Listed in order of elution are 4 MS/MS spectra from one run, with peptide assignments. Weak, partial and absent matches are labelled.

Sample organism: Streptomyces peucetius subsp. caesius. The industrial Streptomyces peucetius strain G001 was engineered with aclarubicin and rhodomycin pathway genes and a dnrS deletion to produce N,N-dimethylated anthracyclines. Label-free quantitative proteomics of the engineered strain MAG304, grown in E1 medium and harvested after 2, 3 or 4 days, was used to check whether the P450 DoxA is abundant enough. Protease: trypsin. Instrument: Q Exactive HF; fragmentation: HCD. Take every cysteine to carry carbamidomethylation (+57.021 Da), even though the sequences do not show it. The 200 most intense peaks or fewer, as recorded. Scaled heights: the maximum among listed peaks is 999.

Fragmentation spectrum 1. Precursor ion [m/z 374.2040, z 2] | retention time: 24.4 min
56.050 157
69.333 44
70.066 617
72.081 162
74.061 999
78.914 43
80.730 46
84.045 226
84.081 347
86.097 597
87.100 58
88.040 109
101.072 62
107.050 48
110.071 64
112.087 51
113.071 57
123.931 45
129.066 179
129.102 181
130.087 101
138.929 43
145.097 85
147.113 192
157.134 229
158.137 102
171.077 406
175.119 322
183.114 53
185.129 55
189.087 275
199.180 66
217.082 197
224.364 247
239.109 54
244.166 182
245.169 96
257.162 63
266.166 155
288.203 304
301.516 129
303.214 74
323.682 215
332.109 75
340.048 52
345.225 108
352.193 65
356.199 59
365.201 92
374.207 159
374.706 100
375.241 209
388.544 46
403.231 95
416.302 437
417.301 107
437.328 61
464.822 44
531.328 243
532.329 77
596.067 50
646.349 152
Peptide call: SEVSGLR
Estimated confidence: low, 50%
Other candidates: something unlisted, low, 50%
Matched peaks: immonium V = 72.08 | immonium E-H2O = 84.05 | immonium L/I = 86.10 | immonium L/I iso1 = 87.10 | immonium R-NH3 = 112.09 | y1 = 175.12 | a2 = 189.09 | b2 = 217.08 | y5-H2O^2+ = 257.16 | y5^2+ = 266.17 | y2 = 288.20 | y3 = 345.23 | p-H2O^2+ = 365.20 | y5 = 531.33 | y5 iso1 = 532.33

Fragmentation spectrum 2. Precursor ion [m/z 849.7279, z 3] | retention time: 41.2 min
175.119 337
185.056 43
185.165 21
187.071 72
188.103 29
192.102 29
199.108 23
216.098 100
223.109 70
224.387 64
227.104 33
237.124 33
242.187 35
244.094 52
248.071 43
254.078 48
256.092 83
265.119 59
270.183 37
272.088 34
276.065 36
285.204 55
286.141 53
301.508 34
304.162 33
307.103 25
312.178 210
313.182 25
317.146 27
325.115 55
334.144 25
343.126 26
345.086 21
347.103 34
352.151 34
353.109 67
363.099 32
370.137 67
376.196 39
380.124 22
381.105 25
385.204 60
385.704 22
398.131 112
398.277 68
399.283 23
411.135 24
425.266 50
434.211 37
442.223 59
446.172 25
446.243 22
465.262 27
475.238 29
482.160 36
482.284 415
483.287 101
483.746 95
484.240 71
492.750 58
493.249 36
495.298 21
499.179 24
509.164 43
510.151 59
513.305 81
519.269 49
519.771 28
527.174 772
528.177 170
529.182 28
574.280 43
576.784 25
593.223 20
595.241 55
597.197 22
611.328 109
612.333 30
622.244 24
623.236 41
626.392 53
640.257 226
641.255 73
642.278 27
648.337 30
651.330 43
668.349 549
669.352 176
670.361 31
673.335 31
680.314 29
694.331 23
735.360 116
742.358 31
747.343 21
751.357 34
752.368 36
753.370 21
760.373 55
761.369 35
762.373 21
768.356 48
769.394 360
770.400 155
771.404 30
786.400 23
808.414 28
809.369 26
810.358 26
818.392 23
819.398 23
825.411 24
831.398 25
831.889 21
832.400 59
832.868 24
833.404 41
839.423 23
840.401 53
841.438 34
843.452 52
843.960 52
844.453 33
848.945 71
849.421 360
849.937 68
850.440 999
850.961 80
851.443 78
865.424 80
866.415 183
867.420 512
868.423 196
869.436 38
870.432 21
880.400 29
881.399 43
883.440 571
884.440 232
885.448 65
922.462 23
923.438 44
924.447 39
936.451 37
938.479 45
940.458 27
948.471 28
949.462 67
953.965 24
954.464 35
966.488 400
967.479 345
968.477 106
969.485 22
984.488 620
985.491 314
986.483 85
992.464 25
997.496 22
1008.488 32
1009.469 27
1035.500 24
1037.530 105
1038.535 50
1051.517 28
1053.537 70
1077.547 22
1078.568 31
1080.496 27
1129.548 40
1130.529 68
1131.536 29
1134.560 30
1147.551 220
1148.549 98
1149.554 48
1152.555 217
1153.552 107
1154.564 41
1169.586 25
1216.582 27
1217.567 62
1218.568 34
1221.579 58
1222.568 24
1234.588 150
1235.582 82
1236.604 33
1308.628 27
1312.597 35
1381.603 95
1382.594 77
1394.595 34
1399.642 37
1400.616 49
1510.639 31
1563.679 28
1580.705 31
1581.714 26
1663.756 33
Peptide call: none found

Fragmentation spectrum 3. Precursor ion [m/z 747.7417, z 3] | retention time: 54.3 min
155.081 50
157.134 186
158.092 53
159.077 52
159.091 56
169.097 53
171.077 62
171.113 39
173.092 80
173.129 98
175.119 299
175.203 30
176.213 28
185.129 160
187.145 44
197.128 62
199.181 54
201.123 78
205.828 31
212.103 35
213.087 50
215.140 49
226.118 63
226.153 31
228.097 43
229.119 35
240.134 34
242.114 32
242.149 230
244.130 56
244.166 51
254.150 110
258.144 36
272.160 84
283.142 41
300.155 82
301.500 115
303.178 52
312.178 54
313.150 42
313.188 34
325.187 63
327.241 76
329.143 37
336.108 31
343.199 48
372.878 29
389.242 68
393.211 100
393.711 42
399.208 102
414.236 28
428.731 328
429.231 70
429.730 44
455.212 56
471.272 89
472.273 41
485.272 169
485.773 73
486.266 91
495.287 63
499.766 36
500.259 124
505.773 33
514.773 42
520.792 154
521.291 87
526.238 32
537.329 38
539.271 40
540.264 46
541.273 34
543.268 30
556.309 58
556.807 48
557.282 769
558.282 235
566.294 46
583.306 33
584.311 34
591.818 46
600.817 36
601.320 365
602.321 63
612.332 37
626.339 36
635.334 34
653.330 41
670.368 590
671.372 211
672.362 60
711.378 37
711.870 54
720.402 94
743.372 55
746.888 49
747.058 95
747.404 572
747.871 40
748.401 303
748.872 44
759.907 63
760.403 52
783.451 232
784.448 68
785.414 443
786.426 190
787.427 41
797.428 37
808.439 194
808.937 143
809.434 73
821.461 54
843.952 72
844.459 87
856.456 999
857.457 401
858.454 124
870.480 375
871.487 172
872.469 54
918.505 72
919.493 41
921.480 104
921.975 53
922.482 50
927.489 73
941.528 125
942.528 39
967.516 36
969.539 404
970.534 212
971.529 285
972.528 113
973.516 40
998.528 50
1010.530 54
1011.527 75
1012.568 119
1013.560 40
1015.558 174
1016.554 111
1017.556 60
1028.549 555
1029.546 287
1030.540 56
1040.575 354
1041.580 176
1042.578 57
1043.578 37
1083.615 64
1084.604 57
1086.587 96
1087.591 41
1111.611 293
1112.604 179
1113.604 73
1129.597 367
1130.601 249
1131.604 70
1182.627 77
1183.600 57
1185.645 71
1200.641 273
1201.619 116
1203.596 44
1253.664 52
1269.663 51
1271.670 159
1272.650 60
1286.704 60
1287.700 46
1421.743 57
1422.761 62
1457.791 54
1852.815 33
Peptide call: VRTEALDALAATGTSLLGTSHR with an M+1 precursor
Estimated confidence: high, 90%
Mods: none
Chemical formula: C94H162N30O33
Theoretical neutral mass: 2239.1921 Da
Matched intensity: 66%
Order taken from the database: V1-E4, A5-D7
Matched peaks: int. AT-H2O = 155.08 | int. AL-CO = 157.13 | y1-NH3 = 158.09 | int. TG = 159.08 | int. LG = 171.11 | int. AT = 173.09 | int. SL-CO = 173.13 | y1 = 175.12 | int. AL = 185.13 | int. SL = 201.12 | int. AAT-H2O = 226.12 | int. LD = 229.12 | int. AAT = 244.13 | int. LGT-H2O = 254.15 | int. LGT = 272.16 | int. ALD = 300.16 | y2 = 312.18 | b7^2+ = 393.21 | b7^2+ iso1 = 393.71 | y3 = 399.21 | b8^2+ = 428.73 | b8^2+ iso1 = 429.23 | b8^2+ iso2 = 429.73 | b9^2+ = 485.27 | b9^2+ iso1 = 485.77 | b4 = 486.27 | y4 = 500.26 | y10-H2O^2+ = 505.77 | y10^2+ = 514.77 | b10^2+ = 520.79 | b10^2+ iso1 = 521.29 | y5-H2O = 539.27 | b11^2+ = 556.31 | b11^2+ iso1 = 556.81 | y5 = 557.28 | y5 iso1 = 558.28 | y12-H2O^2+ = 591.82 | y12^2+ = 600.82 | y12^2+ iso1 = 601.32 | b13-H2O^2+ = 626.34 | y6 = 670.37 | y6 iso1 = 671.37 | p^3+ = 747.40 | y7 = 783.45 | y7 iso1 = 784.45 | b7 = 785.41 | b8 = 856.46 | b8 iso1 = 857.46 | b8 iso2 = 858.45 | y8 = 870.48 | y8 iso1 = 871.49 | b9 = 969.54 | b9 iso1 = 970.53 | y9 = 971.53 | y9 iso1 = 972.53 | y10-H2O = 1010.53 | y10-NH3 = 1011.53 | y10 = 1028.55 | y10 iso1 = 1029.55 | b10 = 1040.58 | b10 iso1 = 1041.58 | b10 iso2 = 1042.58 | b10 iso3 = 1043.58 | a11 = 1083.62 | b11 = 1111.61 | y11 = 1129.60 | y11 iso1 = 1130.60 | y11 iso2 = 1131.60 | y12-H2O = 1182.63 | y12-NH3 = 1183.60 | y12 = 1200.64 | y13-H2O = 1253.66 | y13 = 1271.67

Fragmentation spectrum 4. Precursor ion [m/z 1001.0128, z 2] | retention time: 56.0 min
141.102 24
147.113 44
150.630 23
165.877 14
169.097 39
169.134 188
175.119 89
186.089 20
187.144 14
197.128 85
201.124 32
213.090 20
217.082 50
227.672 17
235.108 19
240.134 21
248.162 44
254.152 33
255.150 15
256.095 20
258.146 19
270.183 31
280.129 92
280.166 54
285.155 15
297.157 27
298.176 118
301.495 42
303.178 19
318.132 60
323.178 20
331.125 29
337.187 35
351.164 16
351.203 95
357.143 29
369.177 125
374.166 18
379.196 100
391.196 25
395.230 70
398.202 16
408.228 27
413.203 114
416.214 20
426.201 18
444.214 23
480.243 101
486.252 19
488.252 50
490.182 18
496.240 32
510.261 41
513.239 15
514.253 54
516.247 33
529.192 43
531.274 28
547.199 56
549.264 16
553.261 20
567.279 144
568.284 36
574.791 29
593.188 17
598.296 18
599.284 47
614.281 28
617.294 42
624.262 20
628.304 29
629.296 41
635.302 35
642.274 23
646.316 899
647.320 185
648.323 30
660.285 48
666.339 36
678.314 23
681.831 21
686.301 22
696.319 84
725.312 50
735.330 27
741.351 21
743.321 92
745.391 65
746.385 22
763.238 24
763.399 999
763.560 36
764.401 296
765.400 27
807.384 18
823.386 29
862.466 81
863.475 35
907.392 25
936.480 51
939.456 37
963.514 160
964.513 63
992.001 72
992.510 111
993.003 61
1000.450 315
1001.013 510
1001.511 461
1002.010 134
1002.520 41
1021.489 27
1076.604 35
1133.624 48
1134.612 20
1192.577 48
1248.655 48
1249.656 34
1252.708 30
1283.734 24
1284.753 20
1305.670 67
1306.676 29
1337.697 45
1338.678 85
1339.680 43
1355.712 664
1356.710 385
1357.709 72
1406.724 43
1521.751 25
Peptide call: no reliable match